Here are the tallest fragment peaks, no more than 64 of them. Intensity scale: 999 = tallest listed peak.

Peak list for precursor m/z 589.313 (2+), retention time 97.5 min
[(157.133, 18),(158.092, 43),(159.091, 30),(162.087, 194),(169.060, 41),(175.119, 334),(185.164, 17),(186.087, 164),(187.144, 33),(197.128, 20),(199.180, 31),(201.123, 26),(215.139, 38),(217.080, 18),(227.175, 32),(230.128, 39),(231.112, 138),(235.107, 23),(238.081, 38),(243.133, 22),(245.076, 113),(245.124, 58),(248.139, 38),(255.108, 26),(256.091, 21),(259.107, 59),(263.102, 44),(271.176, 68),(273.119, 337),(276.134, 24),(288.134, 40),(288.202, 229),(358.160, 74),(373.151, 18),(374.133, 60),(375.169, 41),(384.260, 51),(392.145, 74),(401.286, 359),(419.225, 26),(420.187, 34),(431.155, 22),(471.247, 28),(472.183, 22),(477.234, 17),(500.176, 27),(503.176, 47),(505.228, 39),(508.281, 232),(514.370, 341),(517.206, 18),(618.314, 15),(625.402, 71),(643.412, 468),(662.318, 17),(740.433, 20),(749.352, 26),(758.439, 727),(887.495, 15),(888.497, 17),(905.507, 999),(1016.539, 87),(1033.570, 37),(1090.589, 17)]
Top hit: SGQFDEILLR (firm)
Modified residues: none
Chemical formula: C52H84N14O17
Bond coverage: 9 of 9
Protein: Lysine--tRNA ligase (lysS, Q5LW87)
Position in protein: 174-183
Taxon: Ruegeria pomeroyi
Observed mass: 1176.611 Da
Matched peaks: 905.507 -> y7, 758.439 -> y6, 643.412 -> y5, 401.286 -> y3, 514.370 -> y4, 273.119 -> b3, 175.119 -> y1, 508.281 -> y8-H2O^2, 288.202 -> y2, 186.087 -> internal GQ, 245.076 -> internal DE, 1016.539 -> y8-NH3, 358.160 -> internal DEI, 392.145 -> internal FDE, 625.402 -> y5-H2O, 271.176 -> y2-NH3, 374.133 -> internal FDE-H2O, 245.124 -> a3, 384.260 -> y3-NH3, 263.102 -> internal FD, 158.092 -> y1-NH3, 505.228 -> internal FDEI, 248.139 -> internal QF-CO, 215.139 -> internal EI-CO, 1033.570 -> y8, 420.187 -> b4, 227.175 -> internal IL, 199.180 -> internal IL-CO, 471.247 -> internal DEIL, 255.108 -> b3-H2O, 276.134 -> internal QF, 235.107 -> internal FD-CO, 243.133 -> internal EI, 256.091 -> b3-NH3, 740.433 -> y6-H2O, 517.206 -> b5-H2O, 217.080 -> internal DE-CO, 1090.589 -> y9, 887.495 -> y7-H2O

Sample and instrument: Species in the dataset: Alteromonas macleodii and Ruegeria pomeroyi DSS-3. The sample: strain: DSS-3; material: cells; medium: acetate. Proteins were digested with trypsin. Note that the instrument was Orbitrap Fusion.